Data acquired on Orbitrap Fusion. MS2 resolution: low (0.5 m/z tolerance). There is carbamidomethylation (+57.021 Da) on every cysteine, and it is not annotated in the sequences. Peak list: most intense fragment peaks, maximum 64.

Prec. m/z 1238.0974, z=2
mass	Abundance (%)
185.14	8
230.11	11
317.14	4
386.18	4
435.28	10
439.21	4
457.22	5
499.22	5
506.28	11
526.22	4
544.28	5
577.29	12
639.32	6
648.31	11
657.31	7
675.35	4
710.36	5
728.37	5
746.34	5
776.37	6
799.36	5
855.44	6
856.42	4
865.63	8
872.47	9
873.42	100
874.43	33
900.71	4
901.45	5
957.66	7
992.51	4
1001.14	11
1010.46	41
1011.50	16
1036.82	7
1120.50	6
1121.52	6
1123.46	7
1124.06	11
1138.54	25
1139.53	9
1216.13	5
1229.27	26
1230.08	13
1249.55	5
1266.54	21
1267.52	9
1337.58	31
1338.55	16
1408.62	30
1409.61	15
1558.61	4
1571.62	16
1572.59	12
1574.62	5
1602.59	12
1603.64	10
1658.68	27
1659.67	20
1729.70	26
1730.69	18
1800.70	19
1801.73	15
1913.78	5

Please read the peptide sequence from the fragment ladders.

Precursor at m/z 1238.0974 and 2+, hence neutral mass 2474.180 Da.

From the C-terminus, the y series, with water plus one proton (19.018) as its origin:
y(n) 185.14: +166.12 = a gap, left open
y(n) 435.28: +250.14 = maybe H + L/I, or S + Y; order not shown
y(n) 506.28: +71.00 = A
y(n) 577.29: +71.01 = A
y(n) 648.31: +71.02 = A
y(n) 776.37: +128.06 = K/Q
y(n) 873.42: +97.05 = P
y(n) 1010.46: +137.04 = H
y(n) 1266.54: +256.08 = perhaps K/Q + K/Q
y(n) 1337.58: +71.04 = A
y(n) 1408.62: +71.04 = A
y(n) 1571.62: +163.00 = Y
y(n) 1658.68: +87.06 = S
y(n) 1729.70: +71.02 = A
y(n) 1800.70: +71.00 = A
y(n) 1913.78: +113.08 = L/I
What remains between the final y ion and the whole peptide (MH+)? 561.41 = a gap, left open

b ladder (N-terminus first), start = proton (1.007):
b2 230.11: +229.10 = maybe D + N, or K/Q + T; order not shown
b3 317.14: +87.03 = S
b(n) 675.35: +358.21 = a gap, left open
b(n) 746.34: +70.99 = A
b(n) 1602.59: +856.25 = a gap, left open

The complement of y 1913.78 lies 245.27 from b 317.14: maybe M + N; order not shown

Result: <gap 229.10>S<gap 245.27>LAASYAA<gap 256.08>HP(K/Q)AAA<gap 250.14><gap 166.12>, incomplete where a mass is shown. Read L as L or I.

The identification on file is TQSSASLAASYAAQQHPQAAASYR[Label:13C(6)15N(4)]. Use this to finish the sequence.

- TQ: calculated 229.106, observed 229.10
- SAS: calculated 245.101, observed 245.27
- QQ: calculated 256.117, observed 256.08
- SY: calculated 250.095, observed 250.14
- R[Label:13C(6)15N(4)]: calculated 166.109, observed 166.12
Total: 2474.181 Da calculated, 2474.180 Da from the precursor.

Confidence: 99%
Explained peaks:
y1: 185.14
b2: 230.11
b3: 317.14
b4-H2O: 386.18
y3: 435.28
b5-H2O: 457.22
y4: 506.28
b6-H2O: 544.28
y5: 577.29
y6: 648.31
b7-H2O: 657.31
b7: 675.35
b8-H2O: 728.37
b8: 746.34
y7: 776.37
b9-H2O: 799.36
y8-H2O: 855.44
y16^2: 865.63
y8: 873.42
y8 M+1: 874.43
y18^2: 957.66
y19^2: 1001.14
y9: 1010.46
y9 M+1: 1011.50
y22^2: 1123.46
y10 or b12: 1138.54
parent-H2O^2: 1229.27
y11-NH3: 1249.55
y11: 1266.54
y11 M+1: 1267.52
y12: 1337.58
y12 M+1: 1338.55
y13: 1408.62
y13 M+1: 1409.61
y14: 1571.62
y14 M+1: 1572.59
a16: 1574.62
b16: 1602.59
b16 M+1: 1603.64
y15: 1658.68
y15 M+1: 1659.67
y16: 1729.70
y16 M+1: 1730.69
y17: 1800.70
y17 M+1: 1801.73
y18: 1913.78